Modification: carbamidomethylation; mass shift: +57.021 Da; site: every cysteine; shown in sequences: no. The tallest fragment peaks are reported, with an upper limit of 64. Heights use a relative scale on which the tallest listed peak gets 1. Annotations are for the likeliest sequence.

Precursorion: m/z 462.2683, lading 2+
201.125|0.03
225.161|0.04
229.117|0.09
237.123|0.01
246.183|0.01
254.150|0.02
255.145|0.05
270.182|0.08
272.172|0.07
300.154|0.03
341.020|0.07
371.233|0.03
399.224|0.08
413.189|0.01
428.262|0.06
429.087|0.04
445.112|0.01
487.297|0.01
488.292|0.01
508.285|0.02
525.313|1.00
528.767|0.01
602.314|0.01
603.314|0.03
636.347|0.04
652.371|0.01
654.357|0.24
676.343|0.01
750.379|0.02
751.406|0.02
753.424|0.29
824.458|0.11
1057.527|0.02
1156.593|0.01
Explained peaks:
201.125 int(VE-CO)
229.117 int(VE)
254.150 int(PGV)
255.145 y2-NH3
270.182 b3
272.172 y2
300.154 int(AVE)
399.224 b4
428.262 y4
508.285 y5-NH3
525.313 y5
636.347 y6-H2O
652.371 b7
654.357 y6
753.424 y7
824.458 y8
First choice: VAVEPGVPR
Match confidence: 0.99
PTMs: none | Chemical formula: C41H70N12O12 | Calculated monoisotopic mass: 922.5236 Da | Bond coverage: 6 of 8 | Order taken from the database: G6-V7, P8-R9

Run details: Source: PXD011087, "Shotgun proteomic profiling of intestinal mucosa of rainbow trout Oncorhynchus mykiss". Taxon: Oncorhynchus mykiss. Conditions of this sample: material: posterior intestinal mucosa; treatment: mock exposure (sterile tryptic soya broth); time: 3 days post exposure; extract: FASP tryptic digest. The proteins were cleaved with trypsin. Note that the instrument was TripleTOF 5600.